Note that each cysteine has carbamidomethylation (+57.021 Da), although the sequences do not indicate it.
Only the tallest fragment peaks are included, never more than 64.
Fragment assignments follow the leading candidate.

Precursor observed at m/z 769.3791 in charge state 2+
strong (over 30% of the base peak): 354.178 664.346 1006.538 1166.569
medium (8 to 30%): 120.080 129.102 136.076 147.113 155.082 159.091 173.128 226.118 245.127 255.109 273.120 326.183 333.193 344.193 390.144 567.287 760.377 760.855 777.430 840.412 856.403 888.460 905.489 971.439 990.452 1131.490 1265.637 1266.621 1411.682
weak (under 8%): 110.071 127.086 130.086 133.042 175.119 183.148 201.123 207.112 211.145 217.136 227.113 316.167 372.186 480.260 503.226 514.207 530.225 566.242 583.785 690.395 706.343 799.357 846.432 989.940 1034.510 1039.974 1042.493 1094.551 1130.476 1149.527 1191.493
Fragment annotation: y1 at 147.11; y2 at 333.19; y3 at 480.26; y5 at 664.35; y6 at 777.43; y7 at 905.49; y8 at 1006.54; y9 at 1166.57; y9++ at 583.79; y10 at 1265.64; b4 at 273.12; b5 at 372.19; y1-H2O at 129.10; y1-NH3 at 130.09; y2-NH3 at 316.17; y7-NH3 at 888.46; b4-H2O at 255.11; b5-H2O at 354.18; b6-H2O at 514.21; b9-H2O at 856.40; a4 at 245.13; a5 at 344.19; precursor-H2O++ at 760.38; internal TV-CO at 173.13; internal LP-CO at 183.15; internal TV at 201.12; internal LP at 211.15; internal CTQ at 390.14; internal CTQL at 503.23; imm. F at 120.08; imm. C(cam) at 133.04; imm. W at 159.09
Candidate: GGGTVCTQLPSFWK
Confidence in the match: 99%
Molecular formula: C69H104N18O20S
Theoretical neutral mass: 1536.7395 Da
Mass error: +2.7 ppm
Bond coverage: 9 of 13
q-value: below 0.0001
Observed mass: 1536.744 Da
Residues the ladder does not order: G1-T4, P10-S11

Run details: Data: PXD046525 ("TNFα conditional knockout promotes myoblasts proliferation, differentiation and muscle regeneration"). Source organism: Mus musculus. Sample conditions: material: primary myoblasts; genotype: floxed control (Tnf flox); time: 2 days differentiation; extract: cytoplasmic protein fraction. The proteins underwent trypsin digestion. Spectra from Orbitrap Exploris 480, fragmentation method HCD.